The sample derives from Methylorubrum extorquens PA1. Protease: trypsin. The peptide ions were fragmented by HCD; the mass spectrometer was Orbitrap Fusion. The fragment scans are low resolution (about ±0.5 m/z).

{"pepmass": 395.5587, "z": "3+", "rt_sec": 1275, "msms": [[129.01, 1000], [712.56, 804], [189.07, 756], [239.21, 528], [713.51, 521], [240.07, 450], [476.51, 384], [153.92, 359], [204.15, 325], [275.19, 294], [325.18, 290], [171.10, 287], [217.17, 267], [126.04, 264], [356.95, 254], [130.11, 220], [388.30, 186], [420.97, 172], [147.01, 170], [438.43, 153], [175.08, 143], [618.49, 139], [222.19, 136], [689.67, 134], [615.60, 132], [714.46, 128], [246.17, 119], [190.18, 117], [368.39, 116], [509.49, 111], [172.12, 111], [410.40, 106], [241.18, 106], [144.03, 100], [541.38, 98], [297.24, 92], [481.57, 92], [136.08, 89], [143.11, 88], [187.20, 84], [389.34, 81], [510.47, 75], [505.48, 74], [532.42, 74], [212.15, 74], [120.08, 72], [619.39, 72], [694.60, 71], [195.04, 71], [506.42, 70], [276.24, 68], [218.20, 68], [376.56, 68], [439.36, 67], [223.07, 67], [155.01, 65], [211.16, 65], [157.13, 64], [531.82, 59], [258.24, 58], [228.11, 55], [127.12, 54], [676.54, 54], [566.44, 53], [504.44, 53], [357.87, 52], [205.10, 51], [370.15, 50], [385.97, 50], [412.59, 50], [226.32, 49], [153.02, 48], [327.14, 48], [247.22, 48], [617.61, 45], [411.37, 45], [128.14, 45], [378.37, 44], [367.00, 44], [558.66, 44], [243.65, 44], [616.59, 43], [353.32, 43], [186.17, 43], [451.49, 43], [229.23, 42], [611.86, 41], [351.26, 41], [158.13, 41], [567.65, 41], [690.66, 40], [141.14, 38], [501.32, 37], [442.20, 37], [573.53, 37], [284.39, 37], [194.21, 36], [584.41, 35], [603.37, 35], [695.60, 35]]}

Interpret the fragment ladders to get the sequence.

With a charge of 3+, the precursor at m/z 395.5587 amounts to 1183.654 Da as a neutral molecule.

Series: y; read from: C-terminus; start: water plus a proton (19.018):
y1 147.01: +127.99 = K/Q
y2 204.15: +57.14 = G
y3 275.19: +71.04 = A
y4 388.30: +113.11 = L/I
y5 501.32: +113.02 = L/I
y? 615.60: +114.28 = perhaps N, or G + G
y? 712.56: +96.96 = P
Remaining mass between the last y ion and MH+: 472.10 = a gap, not read here

These singly charged ions give only part of the sequence: {472.10}P{114.28}LLAG(K/Q). Each L may be isoleucine.

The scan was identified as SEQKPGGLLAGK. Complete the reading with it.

472.10 = SEQK (calculated 472.228)
114.28 = GG (calculated 114.043)
Peptide mass: 1183.656 Da (calculated).

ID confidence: high
Assignments: y1-H2O at 129.01; y8 at 712.56; a2 at 189.07; y2 at 204.15; y3 at 275.19; b2 at 217.17; y8²⁺ at 356.95; y4 at 388.30; y9²⁺ at 420.97; y1 at 147.01; y7 at 615.60; y7 isotope at 616.59; y5 at 501.32